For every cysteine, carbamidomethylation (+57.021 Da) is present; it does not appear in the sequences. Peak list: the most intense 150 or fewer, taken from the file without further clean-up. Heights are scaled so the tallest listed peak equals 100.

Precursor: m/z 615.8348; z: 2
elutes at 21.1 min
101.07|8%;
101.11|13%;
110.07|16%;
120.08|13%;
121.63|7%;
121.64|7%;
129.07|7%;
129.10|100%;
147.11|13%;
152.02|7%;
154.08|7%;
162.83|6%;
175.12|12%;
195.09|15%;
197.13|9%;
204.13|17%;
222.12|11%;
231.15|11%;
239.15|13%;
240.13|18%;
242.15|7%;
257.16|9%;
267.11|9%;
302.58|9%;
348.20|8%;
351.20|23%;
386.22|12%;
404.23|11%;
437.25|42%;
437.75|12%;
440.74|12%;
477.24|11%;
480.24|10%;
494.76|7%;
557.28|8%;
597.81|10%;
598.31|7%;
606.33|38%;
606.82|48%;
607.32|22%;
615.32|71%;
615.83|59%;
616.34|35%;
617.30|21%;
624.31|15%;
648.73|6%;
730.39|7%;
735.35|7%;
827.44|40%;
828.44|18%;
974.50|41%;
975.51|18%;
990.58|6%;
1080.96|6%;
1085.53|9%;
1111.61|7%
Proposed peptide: KQFPLHEFGK (secure)
PTMs: none
Chemical formula: C59H87N15O14
Source protein: Catalase core domain-containing protein (ASPBRDRAFT_208500, A0A1L9UDN4)
Protein positions: 320-329
Neutral mass: 1229.655 Da
Assignments:
101.07,Imm-Q
101.11,a1
110.07,Imm-H
120.08,Imm-F
129.10,y1-H2O
147.11,y1
204.13,y2
239.15,b2-H2O
240.13,b2-NH3
257.16,b2
267.11,int. HE
348.20,int. PLH
351.20,y3
386.22,b3-H2O
404.23,b3
440.74,b7^2
477.24,int. PLHE
480.24,y4
606.82,p-H2O^2
607.32,p-H2O^2+i
615.83,p^2
616.34,p^2+i
624.31,int. PLHEF
730.39,y6
827.44,y7
828.44,y7+i
974.50,y8
975.51,y8+i
1085.53,y9-NH3

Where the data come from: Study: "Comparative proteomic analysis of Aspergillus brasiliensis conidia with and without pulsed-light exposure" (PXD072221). Sampled organism(s): Aspergillus brasiliensis CBS 101740. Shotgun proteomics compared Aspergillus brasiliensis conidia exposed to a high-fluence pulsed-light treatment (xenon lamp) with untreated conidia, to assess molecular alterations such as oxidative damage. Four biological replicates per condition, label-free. Sample details: strain: CBS 101740; material: conidia; treatment: untreated control; dose: 0 J/cm2. Cleaved with trypsin. MS used: Q Exactive HF.